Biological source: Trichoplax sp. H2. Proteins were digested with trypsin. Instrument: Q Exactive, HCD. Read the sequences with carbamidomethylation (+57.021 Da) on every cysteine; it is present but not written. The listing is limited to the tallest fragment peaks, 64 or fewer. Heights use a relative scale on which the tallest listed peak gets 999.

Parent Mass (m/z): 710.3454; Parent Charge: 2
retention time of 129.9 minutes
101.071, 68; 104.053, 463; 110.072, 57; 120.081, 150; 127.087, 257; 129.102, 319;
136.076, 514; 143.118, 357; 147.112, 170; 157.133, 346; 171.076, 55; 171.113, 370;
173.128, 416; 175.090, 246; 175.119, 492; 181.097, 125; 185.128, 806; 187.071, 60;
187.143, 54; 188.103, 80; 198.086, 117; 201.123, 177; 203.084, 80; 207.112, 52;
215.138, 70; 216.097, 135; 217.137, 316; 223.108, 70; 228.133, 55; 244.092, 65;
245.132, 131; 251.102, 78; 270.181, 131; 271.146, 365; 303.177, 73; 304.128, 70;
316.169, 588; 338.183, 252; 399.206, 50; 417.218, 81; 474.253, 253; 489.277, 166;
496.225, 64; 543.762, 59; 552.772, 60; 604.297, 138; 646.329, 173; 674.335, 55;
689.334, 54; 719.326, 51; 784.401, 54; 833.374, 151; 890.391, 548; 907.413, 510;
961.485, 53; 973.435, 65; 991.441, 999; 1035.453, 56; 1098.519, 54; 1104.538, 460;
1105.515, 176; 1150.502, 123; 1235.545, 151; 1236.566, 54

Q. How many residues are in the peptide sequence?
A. A total of 13 residues.

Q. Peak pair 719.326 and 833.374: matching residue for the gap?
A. Gap of 114.048 observed, consistent with residue mass 114.043 for asparagine (N).

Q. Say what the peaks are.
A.
175.119 → y1+
303.177 → y2+
489.277 → y4+
719.326 → y6+
833.374 → y7+
890.391 → y8+
991.441 → y9+
496.225 → y9++
1104.538 → y10+
552.772 → y10++
185.128 → b2+
316.169 → b3+
973.435 → y9-H2O+
543.762 → y10-H2O++
157.133 → a2+
175.090 → AM-CO internal
187.143 → LT-CO internal
203.084 → AM internal
215.138 → LT internal
217.137 → ML-CO internal
228.133 → VQ internal
245.132 → ML internal
417.218 → AMLT internal
101.071 → imm Q
104.053 → imm M

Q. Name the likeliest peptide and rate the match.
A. IAMLTGNDDSVQR
Match confidence: 99%

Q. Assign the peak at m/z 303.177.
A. At m/z 303.177: y2+, corresponding to the last 2 residues (QR), charge 1+.

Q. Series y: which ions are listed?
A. y1, y2, y4, y6, y7, y8, y9 and y10.